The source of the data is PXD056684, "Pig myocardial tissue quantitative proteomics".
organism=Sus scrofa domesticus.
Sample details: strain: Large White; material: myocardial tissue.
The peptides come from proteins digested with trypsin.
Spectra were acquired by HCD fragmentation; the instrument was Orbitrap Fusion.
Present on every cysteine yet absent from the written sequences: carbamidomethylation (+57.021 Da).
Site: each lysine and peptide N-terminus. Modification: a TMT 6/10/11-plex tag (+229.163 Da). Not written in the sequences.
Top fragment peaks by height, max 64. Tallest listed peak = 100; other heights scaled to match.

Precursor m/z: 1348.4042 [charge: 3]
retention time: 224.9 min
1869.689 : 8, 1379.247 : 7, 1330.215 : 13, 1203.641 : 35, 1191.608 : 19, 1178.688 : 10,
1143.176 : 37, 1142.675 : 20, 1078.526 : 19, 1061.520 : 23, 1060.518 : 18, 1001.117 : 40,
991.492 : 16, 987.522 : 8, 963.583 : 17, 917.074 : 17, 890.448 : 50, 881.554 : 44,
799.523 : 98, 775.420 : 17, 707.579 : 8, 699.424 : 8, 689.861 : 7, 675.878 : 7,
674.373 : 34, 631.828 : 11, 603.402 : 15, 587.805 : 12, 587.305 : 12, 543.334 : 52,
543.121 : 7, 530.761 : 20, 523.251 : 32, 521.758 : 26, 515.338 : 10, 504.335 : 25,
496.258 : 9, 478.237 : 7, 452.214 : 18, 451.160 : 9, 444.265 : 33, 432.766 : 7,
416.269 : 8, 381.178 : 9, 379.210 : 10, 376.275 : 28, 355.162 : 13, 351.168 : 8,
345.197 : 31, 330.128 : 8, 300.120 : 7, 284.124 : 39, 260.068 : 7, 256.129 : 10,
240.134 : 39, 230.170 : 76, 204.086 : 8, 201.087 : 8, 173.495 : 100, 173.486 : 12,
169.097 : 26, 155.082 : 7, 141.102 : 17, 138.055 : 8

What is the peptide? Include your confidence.
DVVMTDTSIAEEPAAPGEPAAPFFITKPVVQK (99%)

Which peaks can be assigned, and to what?
mz,ion
376.275,y1
504.335,y2
603.402,y3
799.523,y5
881.554,y11++
917.074,y12++
1001.117,y14++
1142.675,y17++
345.197,b1
444.265,b2
543.334,b3
674.373,b4
775.420,b5
890.448,b6
991.492,b7
1078.526,b8
1191.608,b9
1060.518,b8-H2O
416.269,a2
515.338,a3
141.102,PA-CO internal
155.082,PG internal
169.097,PA internal
201.087,AE internal
240.134,PAA internal
284.124,PGE internal
330.128,AEE internal
355.162,APGE internal
381.178,PGEP internal
452.214,PGEPA internal
523.251,PAAPGE internal
963.583,PFFITK internal
230.170,intact tag
1061.520,b8-H2O isotope
1143.176,y17++ isotope

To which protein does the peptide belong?
Titin (A0A8D0P1X1), residues 1016 to 1047; the same sequence is also encoded elsewhere (other genes: 31).

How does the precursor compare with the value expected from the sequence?
Theoretical m/z 1348.4055; mass error -0.9 ppm.